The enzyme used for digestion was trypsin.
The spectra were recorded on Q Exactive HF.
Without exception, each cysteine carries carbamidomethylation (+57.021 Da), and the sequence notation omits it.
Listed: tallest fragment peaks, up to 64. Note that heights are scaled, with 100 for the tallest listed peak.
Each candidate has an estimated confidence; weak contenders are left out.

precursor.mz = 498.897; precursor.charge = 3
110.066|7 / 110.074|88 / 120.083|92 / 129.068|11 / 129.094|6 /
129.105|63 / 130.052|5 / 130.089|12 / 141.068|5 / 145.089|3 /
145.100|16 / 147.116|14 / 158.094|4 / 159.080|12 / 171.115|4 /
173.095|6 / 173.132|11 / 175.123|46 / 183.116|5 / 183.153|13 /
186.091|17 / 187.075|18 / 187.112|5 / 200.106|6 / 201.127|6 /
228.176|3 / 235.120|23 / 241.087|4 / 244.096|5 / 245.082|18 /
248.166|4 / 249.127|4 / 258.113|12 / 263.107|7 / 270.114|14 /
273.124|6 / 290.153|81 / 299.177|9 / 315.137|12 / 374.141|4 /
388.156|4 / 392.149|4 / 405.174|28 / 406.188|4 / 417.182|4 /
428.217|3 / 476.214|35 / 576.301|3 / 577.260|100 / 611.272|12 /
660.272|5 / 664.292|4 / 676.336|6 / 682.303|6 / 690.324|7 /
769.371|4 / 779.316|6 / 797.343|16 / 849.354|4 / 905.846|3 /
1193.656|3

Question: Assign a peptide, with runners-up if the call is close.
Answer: LGQEFDEVTADDR (very strong)

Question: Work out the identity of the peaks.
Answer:
- y5, 577.260
- immonium F, 120.083
- y2, 290.153
- y1, 175.123
- y4, 476.214
- y3, 405.174
- b3, 299.177
- b6, 690.324
- y6, 676.336
- y12-H2O++, 682.303
- y2-NH3, 273.124
- EFD internal, 392.149
- y3-NH3, 388.156
- y1-NH3, 158.094
- b2, 171.115
- b4, 428.217

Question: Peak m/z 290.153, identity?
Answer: m/z 290.153 is labelled y2, which refers to the last 2 residues (DR), charge 1+.

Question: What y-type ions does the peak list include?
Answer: y1, y2, y3, y4, y5 and y6.

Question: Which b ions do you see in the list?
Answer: b2, b3, b4 and b6.

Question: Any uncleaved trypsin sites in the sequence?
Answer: The peptide contains none.